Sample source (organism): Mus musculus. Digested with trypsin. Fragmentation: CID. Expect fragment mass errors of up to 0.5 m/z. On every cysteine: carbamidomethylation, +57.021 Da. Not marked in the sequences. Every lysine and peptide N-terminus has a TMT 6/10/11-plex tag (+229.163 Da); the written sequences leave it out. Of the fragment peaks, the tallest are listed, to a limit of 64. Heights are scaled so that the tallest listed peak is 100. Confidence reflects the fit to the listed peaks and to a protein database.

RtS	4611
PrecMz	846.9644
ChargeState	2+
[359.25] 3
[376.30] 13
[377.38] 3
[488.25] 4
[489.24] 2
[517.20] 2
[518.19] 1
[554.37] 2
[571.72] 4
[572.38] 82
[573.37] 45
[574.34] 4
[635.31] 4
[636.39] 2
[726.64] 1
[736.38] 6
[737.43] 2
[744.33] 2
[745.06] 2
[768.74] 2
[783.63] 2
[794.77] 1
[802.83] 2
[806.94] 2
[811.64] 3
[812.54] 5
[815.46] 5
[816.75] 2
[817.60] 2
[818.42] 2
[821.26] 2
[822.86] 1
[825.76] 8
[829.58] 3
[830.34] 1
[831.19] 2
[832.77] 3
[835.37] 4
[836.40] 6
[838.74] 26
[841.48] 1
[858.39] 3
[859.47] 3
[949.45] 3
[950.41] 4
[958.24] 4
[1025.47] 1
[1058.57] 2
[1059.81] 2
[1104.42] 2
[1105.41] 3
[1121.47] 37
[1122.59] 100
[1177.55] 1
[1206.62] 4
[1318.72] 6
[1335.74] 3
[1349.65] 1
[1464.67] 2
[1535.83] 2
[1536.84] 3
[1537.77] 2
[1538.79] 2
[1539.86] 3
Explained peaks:
572.38  y3
1121.47  b8
838.74  precursor-NH3++
376.30  y1
736.38  b4
835.37  b5
635.31  b3
488.25  b2
858.39  y6
377.38  y1 13C
949.45  b6
737.43  b4 13C
554.37  y3-H2O
1104.42  b8-NH3
636.39  b3 13C
Sequences that fit:
  EEFTVNGDPVK (99%)
Chemical formula: C70[13C]8H123N15[15N]2O24; Precursor error: +0.4 ppm; Intensity explained: 42%; Protein match: Glutamate receptor ionotropic, NMDA 1 (Grin1, P35438); Taxon: Mus musculus; Residues the ladder does not order: E1-E2, G7-D8, P9-V10